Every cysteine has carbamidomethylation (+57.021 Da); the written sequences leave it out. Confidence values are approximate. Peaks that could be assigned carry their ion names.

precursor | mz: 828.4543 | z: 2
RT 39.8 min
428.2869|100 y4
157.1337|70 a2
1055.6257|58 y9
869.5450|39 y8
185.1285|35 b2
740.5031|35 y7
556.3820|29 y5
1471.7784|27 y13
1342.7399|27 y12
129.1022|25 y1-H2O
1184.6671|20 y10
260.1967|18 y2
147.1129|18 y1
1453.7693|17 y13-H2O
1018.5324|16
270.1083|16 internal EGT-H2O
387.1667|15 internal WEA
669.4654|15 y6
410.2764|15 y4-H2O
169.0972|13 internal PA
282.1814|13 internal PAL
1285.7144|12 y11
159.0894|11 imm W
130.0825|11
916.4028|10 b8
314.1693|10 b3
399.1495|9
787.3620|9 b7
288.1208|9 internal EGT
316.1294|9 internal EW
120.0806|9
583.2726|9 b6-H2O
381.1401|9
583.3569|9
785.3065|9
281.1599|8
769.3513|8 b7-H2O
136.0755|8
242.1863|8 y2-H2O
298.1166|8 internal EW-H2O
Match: AIEGTEWEALKPALK
Certainty: 99%
Close rivals: none close
Error: +0.6 ppm
Share of listed intensity explained: 89%
Bond coverage: 12 of 14
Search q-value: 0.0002
Precursor neutral mass: 1654.894 Da

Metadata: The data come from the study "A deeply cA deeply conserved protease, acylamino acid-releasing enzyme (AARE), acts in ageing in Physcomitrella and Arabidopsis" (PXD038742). The study examines the role of acylamino acid-releasing enzymes (AARE), proteases acting on oxidized proteins, in plant ageing in the moss Physcomitrella and in Arabidopsis. Proteomics here covers immunoprecipitations of Citrine-tagged PpAARE isoforms from Physcomitrella protonema to identify the tagged protein and its interaction partners, including other AARE isoforms. Recorded for this sample: organism: Physcomitrella patens. Digested with trypsin. Which instrument? Q Exactive.